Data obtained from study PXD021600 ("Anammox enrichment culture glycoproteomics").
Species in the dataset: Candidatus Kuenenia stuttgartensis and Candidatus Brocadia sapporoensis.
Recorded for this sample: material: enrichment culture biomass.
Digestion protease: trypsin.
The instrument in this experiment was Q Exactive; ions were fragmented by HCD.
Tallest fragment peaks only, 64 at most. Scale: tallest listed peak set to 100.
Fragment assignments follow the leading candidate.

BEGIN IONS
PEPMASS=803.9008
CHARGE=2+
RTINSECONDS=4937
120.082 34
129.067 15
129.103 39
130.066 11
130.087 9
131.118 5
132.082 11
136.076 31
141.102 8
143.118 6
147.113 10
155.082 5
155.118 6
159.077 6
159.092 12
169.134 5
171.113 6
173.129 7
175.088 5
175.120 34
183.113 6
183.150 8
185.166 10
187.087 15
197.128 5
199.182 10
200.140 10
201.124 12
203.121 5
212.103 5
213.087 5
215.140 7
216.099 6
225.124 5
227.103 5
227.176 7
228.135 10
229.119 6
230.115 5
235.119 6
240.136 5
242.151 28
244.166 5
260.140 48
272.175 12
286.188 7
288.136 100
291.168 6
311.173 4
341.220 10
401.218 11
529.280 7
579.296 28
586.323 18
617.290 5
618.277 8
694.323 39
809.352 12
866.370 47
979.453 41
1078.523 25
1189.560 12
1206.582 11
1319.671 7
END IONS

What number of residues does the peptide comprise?
Length: 14 residues.

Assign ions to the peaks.
* 143.118 = int IG-CO
* 159.092 = immonium W
* 171.113 = int IG
* 175.120 = y1
* 200.140 = int QV-CO
* 228.135 = int QV
* 242.151 = int IQ
* 260.140 = a2
* 288.136 = b2
* 341.220 = int IQV
* 401.218 = b3
* 529.280 = b4
* 579.296 = y5
* 694.323 = y6
* 809.352 = y7
* 866.370 = y8
* 979.453 = y9
* 1078.523 = y10
* 1189.560 = y11-NH3
* 1206.582 = y11
* 1319.671 = y12

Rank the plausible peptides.
TWIQVIGN[Deamidated]DMTTAR
Certainty: very high, 99%

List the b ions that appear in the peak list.
b2, b3 and b4.

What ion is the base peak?
It is b2 at m/z 288.136: the first 2 residues (TW), charge 1+.